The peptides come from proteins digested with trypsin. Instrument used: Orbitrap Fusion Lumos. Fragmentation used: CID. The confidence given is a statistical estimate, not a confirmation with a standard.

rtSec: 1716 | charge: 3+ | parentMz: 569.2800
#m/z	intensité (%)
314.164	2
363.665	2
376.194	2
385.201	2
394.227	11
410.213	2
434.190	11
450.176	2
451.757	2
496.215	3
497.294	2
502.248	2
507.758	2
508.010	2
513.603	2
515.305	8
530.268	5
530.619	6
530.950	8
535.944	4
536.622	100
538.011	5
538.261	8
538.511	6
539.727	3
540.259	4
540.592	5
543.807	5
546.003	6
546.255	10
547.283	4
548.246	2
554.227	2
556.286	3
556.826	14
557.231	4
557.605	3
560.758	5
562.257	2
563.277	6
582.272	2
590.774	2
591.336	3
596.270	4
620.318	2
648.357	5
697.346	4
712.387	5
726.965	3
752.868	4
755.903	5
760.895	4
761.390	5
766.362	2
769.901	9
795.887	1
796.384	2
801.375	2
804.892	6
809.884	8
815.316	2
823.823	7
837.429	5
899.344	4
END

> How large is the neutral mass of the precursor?
In daltons, 1704.818, from (m/z − 1.00728) × 3.

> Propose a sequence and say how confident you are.
PSQNS(+79.97)PIHHIPSRR - 99%

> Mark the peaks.
y4	515.305
y7²⁺	451.757
y9²⁺	556.826
y11²⁺	697.346
y13²⁺	804.892
b9²⁺	539.727
b10²⁺	596.270
b13²⁺	766.362
y4-H2O	497.294
y10-H3PO4²⁺	591.336
y11-H3PO4²⁺	648.357
y12-H3PO4²⁺	712.387
y12-NH3²⁺	752.868
y13-H3PO4²⁺	755.903
y13-H2O²⁺	795.887
y13-NH3²⁺	796.384
b5-H3PO4	496.215
b10-H3PO4²⁺	547.283
precursor-H3PO4³⁺	536.622
precursor-H2O³⁺	563.277

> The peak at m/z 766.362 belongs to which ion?
Peak m/z 766.362 -> b13²⁺: the first 13 residues (PSQNSPIHHIPSR), charge 2+.

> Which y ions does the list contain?
y4, y7, y9, y11 and y13.